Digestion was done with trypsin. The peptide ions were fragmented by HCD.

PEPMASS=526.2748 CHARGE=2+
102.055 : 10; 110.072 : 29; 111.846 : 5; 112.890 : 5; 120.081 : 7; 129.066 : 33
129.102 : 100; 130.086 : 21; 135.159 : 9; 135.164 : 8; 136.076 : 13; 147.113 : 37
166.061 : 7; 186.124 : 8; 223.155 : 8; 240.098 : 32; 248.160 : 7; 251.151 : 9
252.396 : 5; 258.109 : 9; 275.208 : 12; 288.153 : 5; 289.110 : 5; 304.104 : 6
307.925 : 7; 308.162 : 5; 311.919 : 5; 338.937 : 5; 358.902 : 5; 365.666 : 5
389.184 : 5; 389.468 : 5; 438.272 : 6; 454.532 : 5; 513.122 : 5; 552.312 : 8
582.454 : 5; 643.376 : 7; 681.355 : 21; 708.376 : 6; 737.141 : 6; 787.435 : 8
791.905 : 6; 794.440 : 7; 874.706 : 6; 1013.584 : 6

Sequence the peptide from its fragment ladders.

For the precursor at m/z 526.2748 in charge state 2+, the neutral mass is 1050.535 Da.

In the y series, reading runs from the C-terminus and begins at water plus a proton (19.018):
y1 147.113: +128.095 = K
y2 275.208: +128.095 = K
y3 438.272: +163.064 = Y
y4 552.312: +114.040 = N
y5 681.355: +129.043 = E
y6 794.440: +113.085 = L/I
Between the last y ion and the whole peptide (MH+): 257.10 = a gap (could be A + W, or C(+57.02) + P, or E + Q, in either order)

From these steps alone: <gap 257.10>LENYKK. L is written for L/I.

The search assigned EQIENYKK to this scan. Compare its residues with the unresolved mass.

EQ accounts for the 257.10 gap (calc. 257.101).
Its calculated mass is 1050.535 Da, and the precursor gives 1050.535.

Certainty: confident
Interpreted peaks: 102.055 [a1], 129.102 [y1-H2O], 130.086 [y1-NH3], 136.076 [Y immonium], 147.113 [y1], 240.098 [b2-H2O], 258.109 [b2], 275.208 [y2], 438.272 [y3], 552.312 [y4], 681.355 [y5], 794.440 [y6]